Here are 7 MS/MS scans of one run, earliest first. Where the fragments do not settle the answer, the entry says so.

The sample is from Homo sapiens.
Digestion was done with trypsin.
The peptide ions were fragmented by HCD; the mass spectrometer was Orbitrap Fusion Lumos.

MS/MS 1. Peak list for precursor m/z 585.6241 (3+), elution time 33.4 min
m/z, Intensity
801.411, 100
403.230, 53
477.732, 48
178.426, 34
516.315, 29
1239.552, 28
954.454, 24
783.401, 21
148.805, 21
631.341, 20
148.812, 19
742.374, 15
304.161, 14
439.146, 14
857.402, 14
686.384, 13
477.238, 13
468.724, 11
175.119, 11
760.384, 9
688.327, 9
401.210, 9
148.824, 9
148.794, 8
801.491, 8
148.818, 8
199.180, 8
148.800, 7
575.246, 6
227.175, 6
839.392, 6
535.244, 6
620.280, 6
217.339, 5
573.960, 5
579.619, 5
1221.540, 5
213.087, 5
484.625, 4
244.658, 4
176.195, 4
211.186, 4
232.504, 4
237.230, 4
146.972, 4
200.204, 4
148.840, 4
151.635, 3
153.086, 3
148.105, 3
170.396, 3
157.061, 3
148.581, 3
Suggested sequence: IIRSSEDPN[Ammonia-loss]EDIVER
ID confidence: likely, 75%
Not ruled out: none close
Ions assigned: y1 (175.12), a2 (199.18), int DP (213.09), b2 (227.18), y2 (304.16), b7^2 (401.21), y3 (403.23), int EDPN[Ammonia-loss] (439.15), y8-18^2 (468.72), y8^2 (477.73), y4 (516.32), y9^2 (535.24), precursor-18^3 (579.62), b11^2 (620.28), y5 (631.34), b6 (686.38), y6-18 (742.37), y6 (760.38), b7-18 (783.40), b7 (801.41), y7-18 (839.39), y7 (857.40), y8 (954.45), b11-18 (1221.54), b11 (1239.55)

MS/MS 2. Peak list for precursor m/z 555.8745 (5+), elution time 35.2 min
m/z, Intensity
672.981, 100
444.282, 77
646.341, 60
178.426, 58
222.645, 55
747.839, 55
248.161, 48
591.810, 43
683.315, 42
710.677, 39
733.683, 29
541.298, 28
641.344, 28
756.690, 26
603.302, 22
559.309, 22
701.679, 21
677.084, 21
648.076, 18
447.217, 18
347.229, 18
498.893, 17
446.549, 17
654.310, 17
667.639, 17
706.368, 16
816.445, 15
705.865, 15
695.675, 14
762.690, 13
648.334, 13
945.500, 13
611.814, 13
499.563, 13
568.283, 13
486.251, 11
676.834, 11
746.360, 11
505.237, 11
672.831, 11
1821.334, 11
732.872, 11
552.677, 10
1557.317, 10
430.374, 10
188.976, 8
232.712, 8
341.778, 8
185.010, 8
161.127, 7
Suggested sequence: ADYEKHKVYAC[Carbamidomethyl]EVTHQGLSS[Formyl]PVTK
ID confidence: probable, 90%
Not ruled out: none close
Cleavages seen: 12 of 23
Ions assigned: y4^2 (222.65), y2 (248.16), y3 (347.23), y4 (444.28), b8^2 (486.25), b12^3 (498.89), y5-18 (541.30), y5 (559.31), y11^2 (591.81), b10^2 (603.30), y12^2 (641.34), y6 (646.34), b17^3 (672.98), b11^2 (683.32), y13^2 (705.87), y13^2 13C (706.37), b18^3 (710.68), b12^2 (747.84), y8 (816.45)

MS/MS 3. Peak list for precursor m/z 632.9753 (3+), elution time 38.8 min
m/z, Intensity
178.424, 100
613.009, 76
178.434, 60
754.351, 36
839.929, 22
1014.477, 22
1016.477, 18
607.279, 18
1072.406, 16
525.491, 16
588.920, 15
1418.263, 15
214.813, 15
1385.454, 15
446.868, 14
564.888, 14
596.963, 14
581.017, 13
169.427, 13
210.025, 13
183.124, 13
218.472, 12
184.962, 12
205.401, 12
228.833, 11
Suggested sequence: GC[Carbamidomethyl]GTKFLSYKFSNSGSR isolated at M+1
ID confidence: probable, 90%
Not ruled out: none close
Cleavages seen: 4 of 16 | Source protein: Phospholipase A2, membrane associated (PLA2G2A, P14555)
Ions assigned: y6 (607.28), y7 (754.35), y15^2 (839.93), b9 (1014.48)

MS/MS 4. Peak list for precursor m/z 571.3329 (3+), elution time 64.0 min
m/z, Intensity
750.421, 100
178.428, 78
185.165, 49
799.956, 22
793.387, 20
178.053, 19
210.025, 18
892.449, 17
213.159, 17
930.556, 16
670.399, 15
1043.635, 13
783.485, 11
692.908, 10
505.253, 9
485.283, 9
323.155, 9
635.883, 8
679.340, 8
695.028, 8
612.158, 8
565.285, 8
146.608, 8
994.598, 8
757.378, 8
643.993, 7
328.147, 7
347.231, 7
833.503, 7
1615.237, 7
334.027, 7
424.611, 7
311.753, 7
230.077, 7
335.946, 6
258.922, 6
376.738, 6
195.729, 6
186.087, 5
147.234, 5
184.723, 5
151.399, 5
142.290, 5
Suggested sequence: IVDNNILFLGKVNRP
ID confidence: confident, 99%
Not ruled out: none close
Cleavages seen: 9 of 14 | Source protein: Plasma serine protease inhibitor (SERPINA5, P05154)
Ions assigned: a2 (185.17), b2 (213.16), int DN (230.08), y4 (485.28), y11^2 (635.88), y6 (670.40), y12^2 (692.91), y13^2 (750.42), y7 (783.49), y14^2 (799.96), y8 (930.56), y9 (1043.64)

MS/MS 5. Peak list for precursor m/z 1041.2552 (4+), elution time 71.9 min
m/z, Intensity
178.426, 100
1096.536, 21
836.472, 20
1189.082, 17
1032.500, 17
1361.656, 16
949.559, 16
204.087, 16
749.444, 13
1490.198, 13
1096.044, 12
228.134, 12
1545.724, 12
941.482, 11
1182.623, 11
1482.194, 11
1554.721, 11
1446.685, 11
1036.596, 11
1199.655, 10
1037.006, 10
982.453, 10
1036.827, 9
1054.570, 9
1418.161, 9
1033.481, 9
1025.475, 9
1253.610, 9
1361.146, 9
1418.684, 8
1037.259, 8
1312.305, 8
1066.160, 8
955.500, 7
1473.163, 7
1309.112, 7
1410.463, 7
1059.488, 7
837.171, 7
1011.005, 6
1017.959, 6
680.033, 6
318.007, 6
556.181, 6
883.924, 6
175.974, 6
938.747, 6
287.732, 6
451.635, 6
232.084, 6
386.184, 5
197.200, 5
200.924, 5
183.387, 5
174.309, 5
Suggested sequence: VQWKVDNALQSGNSQESVTEQDSKDSTYSLSSTLTLSK isolated at M+1
ID confidence: possible, 40%
Not ruled out: VQWKVDNALQSGN[Deamidated]SQESVTEQDSKDSTYSLSSTLTLSK - unlikely, 20%; VQWKVDNALQ[Deamidated]SGNSQESVTEQDSKDSTYSLSSTLTLSK - unlikely, 20%; VQWKVDNALQSGNSQ[Deamidated]ESVTEQDSKDSTYSLSSTLTLSK - unlikely, 5%
Ions assigned (top candidate): b2 (228.13), y7 (749.44), y8 (836.47), b16-18^2 (883.92), b8 (941.48), y9 (949.56), y10 (1036.60), y19-17^2 (1037.01), b9 (1054.57), y20^2 (1096.04), y20^2 13C (1096.54), b10 (1182.62), y22^2 (1189.08), y11 (1199.66), y23^2 (1253.61), y24-17^2 (1309.11), y25^2 (1361.15), y25^2 13C (1361.66), y26^2 (1418.16), y27^2 (1446.69), b27-17^2 (1473.16), y28^2 (1490.20), y29-17^2 (1545.72), b28-17^2 (1554.72)

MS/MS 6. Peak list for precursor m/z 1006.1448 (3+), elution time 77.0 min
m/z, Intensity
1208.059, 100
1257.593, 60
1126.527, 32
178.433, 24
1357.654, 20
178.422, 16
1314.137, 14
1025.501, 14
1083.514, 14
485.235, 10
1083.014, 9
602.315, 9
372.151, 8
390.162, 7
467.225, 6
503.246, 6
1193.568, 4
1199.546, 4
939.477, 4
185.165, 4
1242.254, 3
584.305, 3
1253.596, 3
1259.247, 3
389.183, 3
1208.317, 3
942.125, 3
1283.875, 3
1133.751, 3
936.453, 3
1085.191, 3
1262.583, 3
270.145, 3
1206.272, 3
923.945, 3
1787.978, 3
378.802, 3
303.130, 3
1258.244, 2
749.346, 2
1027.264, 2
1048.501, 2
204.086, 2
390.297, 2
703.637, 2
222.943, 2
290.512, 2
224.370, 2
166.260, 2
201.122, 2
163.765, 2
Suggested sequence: SSQSLVYSDGN[Deamidated]TYLNWFQQRPGQSPR
ID confidence: probable, 85%
Not ruled out: none close
Cleavages seen: 8 of 25
Ions assigned: int SL (201.12), b3 (303.13), b4-18 (372.15), b4 (390.16), int PGQSP (467.23), b5-18 (485.24), b5 (503.25), b6-18 (584.31), b6 (602.32), y15^2 (939.48), y17^2 (1025.50), y18^2 (1083.01), y18^2 13C (1083.51), y19^2 (1126.53), y20-17^2 (1199.55), y20^2 (1208.06), y21^2 (1257.59), y22^2 (1314.14), y23^2 (1357.65)

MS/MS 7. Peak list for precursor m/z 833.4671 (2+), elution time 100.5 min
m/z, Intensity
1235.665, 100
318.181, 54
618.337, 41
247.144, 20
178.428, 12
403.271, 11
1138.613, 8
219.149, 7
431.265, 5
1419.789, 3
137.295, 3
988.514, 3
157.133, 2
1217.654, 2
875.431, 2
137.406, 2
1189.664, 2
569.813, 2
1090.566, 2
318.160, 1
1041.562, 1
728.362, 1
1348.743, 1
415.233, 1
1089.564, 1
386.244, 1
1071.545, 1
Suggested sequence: VFAIPPS[Formyl]FASIFLTK
ID confidence: unlikely, 15%
Not ruled out: VFAIPPSFAS[Formyl]IFLTK - unlikely, 15%; VFAIPPSFASIFLT[Formyl]K - unlikely, 10%
Positional isomers that this scan does not fully resolve.
Ions assigned (top candidate): a2 (219.15), b2 (247.14), b3 (318.18), a4 (403.27), b4 (431.27), y10^2 (569.81), y11^2 (618.34), y9 (1041.56), y10 (1138.61), y11-18 (1217.65), y11 (1235.67), y12 (1348.74), y13 (1419.79)